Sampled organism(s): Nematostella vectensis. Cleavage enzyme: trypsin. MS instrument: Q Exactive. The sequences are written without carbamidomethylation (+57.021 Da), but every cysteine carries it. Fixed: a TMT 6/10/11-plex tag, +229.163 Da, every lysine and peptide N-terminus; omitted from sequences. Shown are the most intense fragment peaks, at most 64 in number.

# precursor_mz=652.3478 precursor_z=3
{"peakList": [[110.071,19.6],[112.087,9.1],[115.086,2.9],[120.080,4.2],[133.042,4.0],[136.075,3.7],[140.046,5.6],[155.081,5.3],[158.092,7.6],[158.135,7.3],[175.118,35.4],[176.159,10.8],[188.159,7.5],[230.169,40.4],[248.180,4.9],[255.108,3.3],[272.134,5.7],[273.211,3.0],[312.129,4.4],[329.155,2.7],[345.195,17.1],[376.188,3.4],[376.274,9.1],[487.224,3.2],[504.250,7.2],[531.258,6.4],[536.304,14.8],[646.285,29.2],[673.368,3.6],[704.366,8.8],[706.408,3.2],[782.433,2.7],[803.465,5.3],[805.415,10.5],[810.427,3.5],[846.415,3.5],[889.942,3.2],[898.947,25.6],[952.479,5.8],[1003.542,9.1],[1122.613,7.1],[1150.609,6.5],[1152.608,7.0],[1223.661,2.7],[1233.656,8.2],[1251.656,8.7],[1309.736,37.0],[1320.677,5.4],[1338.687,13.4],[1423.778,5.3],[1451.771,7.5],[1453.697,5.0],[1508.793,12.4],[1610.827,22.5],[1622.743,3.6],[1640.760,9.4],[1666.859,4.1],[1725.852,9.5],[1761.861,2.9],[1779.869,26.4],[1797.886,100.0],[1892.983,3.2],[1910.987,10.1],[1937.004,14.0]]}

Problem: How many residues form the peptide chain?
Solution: Number of residues: 14.

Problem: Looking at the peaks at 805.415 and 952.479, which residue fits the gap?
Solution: Observed difference: 147.064. Matching residue: phenylalanine (F). Residue mass: 147.068.

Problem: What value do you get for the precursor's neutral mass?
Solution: That works out to 1954.022 Da: (m/z − 1.00728) × 3.

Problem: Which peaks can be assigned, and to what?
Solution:
175.118: y1+ +R
504.250: y5+
704.366: y7+ +SL
805.415: y8+ +T
952.479: y9+ +F
1309.736: y10+ +K
1610.827: y13+ +GED
345.195: b1+ +D
531.258: b3+ +GE
646.285: b4+ +D
1003.542: b5+ +K
1150.609: b6+ +F
1251.656: b7+ +T
1338.687: b8+ +S
1451.771: b9+ +L
1508.793: b10+ +G
1666.859: b12+ +TG
158.092: y1-NH3+
272.134: y2-NH3+
329.155: y3-NH3+
487.224: y5-NH3+
1233.656: b7-H2O+
1320.677: b8-H2O+
1122.613: a6+
1223.661: a7+
1423.778: a9+
112.087: imm. R-NH3
120.080: imm. F
230.169: whole tag

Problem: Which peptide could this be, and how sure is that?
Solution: {"DGEDKFTSLGTGNR": 0.99}

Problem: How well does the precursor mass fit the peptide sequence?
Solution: Against the calculated m/z of 652.3460, the error is +2.8 ppm.

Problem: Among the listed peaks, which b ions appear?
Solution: b1, b3, b4, b5, b6, b7, b8, b9, b10 and b12.

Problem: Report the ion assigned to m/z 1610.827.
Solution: m/z 1610.827: y13+, the last 13 residues (GEDKFTSLGTGNR), charge 1+.

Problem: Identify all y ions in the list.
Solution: y1, y5, y7, y8, y9, y10 and y13.